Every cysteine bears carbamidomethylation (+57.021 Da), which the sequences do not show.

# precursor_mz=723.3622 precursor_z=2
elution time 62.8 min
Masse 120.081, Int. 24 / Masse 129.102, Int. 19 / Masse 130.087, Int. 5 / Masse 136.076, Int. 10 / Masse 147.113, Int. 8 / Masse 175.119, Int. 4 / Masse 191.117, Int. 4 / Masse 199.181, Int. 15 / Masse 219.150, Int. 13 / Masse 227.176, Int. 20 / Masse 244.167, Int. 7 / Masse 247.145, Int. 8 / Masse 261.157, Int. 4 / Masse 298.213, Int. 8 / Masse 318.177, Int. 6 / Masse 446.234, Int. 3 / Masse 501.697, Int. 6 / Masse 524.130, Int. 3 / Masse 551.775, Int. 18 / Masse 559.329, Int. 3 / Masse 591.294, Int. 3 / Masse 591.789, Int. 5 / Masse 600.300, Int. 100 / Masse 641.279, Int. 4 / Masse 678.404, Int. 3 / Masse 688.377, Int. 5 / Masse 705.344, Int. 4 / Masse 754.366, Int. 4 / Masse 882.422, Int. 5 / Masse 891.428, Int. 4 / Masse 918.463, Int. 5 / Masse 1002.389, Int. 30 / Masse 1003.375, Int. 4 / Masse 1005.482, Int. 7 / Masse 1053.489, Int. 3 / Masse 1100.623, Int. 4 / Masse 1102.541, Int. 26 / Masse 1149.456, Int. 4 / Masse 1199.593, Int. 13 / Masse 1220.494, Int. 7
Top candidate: VFPPSTEELQGNK - probable
Modified residues: none
Molecular formula: C64H100N16O22
Precursor mass error: -6.9 ppm
Bonds covered: 9 of 12
Neutral mass: 1444.710 Da
Cleavage: one end was not made by the enzyme
Order not fixed by the main ion series: V1-F2, T6-E8
Peaks accounted for: 147.113 = y1; 261.157 = y2; 318.177 = y3; 446.234 = y4; 559.329 = y5; 918.463 = y8; 1005.482 = y9; 1102.541 = y10; 551.775 = y10^2; 1199.593 = y11; 600.300 = y11^2; 247.145 = b2; 129.102 = y1-H2O; 130.087 = y1-NH3; 591.294 = y11-H2O^2; 591.789 = y11-NH3^2; 219.150 = a2; 641.279 = int(PPSTEE); 120.081 = immonium F

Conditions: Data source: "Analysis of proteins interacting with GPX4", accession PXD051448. Sampled organism(s): Homo sapiens. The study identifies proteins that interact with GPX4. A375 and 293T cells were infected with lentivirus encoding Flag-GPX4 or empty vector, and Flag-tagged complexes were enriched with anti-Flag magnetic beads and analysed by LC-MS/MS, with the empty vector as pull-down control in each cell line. Sample conditions: strain: A375; material: cell lysate; genotype: overexpression of Flag-GPX4; extract: anti-Flag immunoprecipitation. Digestion: trypsin. Acquisition: HCD on LTQ Orbitrap.